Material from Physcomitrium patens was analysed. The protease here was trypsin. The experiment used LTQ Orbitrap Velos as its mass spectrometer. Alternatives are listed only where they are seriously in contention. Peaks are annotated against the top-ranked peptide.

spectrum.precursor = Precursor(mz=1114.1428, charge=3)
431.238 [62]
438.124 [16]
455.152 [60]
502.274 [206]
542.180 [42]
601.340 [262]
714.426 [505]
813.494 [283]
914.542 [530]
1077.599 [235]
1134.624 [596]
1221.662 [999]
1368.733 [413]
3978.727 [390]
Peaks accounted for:
431.238 → y5
502.274 → y6 +A
601.340 → y7 +V
714.426 → y8 +L
813.494 → y9 +V
914.542 → y10 +T
1077.599 → y11 +Y
1134.624 → y12 +G
1221.662 → y13 +S
1368.733 → y14 +F
455.152 → b5-H2O
542.180 → b6-H2O
Shortlist:
1) EGGNDSQEESEDHQEDDAFSGYTVLVAGAAGR - probable, 90%
Mods: none | Chemical formula: C136H202N40O59 | Theoretical neutral mass: 3339.4036 Da | Precursor error: +0.9 ppm | Explained intensity: 91% | Bonds covered: 10 of 31 | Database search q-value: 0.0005 | Protein: NAD(P)-binding domain-containing protein (LOC112292593, A0A7I4F661) | Residues: 438-469 | Protein's organism: Physcomitrium patens | Observed mass: 3339.407 Da